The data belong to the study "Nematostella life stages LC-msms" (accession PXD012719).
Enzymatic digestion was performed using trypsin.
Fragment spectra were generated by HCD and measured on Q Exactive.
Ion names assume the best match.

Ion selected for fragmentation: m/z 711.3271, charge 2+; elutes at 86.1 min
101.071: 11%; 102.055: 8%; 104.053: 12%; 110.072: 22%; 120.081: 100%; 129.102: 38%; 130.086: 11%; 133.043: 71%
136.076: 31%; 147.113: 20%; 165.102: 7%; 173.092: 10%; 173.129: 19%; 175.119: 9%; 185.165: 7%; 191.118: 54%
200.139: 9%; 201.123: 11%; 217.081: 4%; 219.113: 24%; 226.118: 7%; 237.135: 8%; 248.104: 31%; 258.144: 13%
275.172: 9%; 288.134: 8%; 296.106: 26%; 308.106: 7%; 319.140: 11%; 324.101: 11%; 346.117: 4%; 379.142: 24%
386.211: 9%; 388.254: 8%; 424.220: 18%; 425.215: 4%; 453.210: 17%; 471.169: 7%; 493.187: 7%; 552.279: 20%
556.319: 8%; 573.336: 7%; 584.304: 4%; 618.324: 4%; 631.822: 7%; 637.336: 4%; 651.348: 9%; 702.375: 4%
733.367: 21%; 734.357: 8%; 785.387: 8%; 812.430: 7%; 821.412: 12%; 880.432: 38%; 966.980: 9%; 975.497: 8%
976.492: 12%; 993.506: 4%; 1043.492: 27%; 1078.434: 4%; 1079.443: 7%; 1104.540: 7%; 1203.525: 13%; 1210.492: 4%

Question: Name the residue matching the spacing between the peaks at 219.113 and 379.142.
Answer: Taking the difference yields 160.029, in agreement with cysteine (C) with carbamidomethylation, residue mass 160.031.

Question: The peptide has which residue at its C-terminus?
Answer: Residue: lysine (K).

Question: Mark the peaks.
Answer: y1 (147.113) | y2 (275.172) | y3 (388.254) | y5 (573.336) | y6 (733.367) | y7 (880.432) | y8 (1043.492) | y9 (1203.525) | b2 (219.113) | b3 (379.142) | y1-H2O (129.102) | y1-NH3 (130.086) | y2-NH3 (258.144) | a2 (191.118) | int. C[Carbamidomethyl]Y-CO (296.106) | int. FC[Carbamidomethyl] (308.106) | int. C[Carbamidomethyl]Y (324.101) | int. C[Carbamidomethyl]NA (346.117) | int. FC[Carbamidomethyl]Y (471.169) | int. FC[Carbamidomethyl]NA (493.187) | Q immonium (101.071) | F immonium (120.081) | C(cam) immonium (133.043) | Y immonium (136.076)

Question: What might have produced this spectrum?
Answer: AFC[Carbamidomethyl]YFC[Carbamidomethyl]NALQK
Confidence in the match: 0.90

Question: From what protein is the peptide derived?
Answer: Zinc finger protein 330 homolog (NEMVEDRAFT_v1g42858, A7T2Q2), residues 54 to 64 (other genes whose proteins hold it: 1).

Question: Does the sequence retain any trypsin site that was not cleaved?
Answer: The peptide contains none.